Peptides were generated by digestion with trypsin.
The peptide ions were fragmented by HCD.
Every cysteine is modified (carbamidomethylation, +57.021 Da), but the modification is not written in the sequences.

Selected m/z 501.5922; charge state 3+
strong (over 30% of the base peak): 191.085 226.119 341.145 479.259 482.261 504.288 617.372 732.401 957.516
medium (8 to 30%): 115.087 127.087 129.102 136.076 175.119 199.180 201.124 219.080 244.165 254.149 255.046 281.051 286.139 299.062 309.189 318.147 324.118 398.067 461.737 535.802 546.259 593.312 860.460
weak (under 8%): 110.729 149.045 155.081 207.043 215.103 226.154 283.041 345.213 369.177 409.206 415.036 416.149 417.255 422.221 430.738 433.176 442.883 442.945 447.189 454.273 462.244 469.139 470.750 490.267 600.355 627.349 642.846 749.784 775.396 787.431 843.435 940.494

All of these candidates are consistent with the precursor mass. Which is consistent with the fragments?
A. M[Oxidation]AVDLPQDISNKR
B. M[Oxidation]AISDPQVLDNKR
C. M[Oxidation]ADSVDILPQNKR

Best fit: A

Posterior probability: 99%
Fragment annotation: [(479.259, "y8++"), (504.288, "y4"), (732.401, "y6"), (482.261, "b5-CH4SO"), (191.085, "a2"), (617.372, "y5"), (957.516, "y8"), (226.119, "int PQ"), (341.145, "int PQD"), (175.119, "y1"), (201.124, "int IS"), (219.080, "b2"), (318.147, "b3"), (860.460, "y7"), (535.802, "y9++"), (254.149, "b3-CH4SO"), (286.139, "int AVD"), (309.189, "y5++"), (593.312, "y10++"), (546.259, "b5"), (155.081, "b2-CH4SO"), (843.435, "y7-NH3"), (940.494, "y8-NH3"), (642.846, "y11++"), (417.255, "y3"), (470.750, "y8-NH3++"), (422.221, "y7-NH3++"), (369.177, "b4-CH4SO"), (215.103, "int VD"), (433.176, "b4"), (430.738, "y7++")]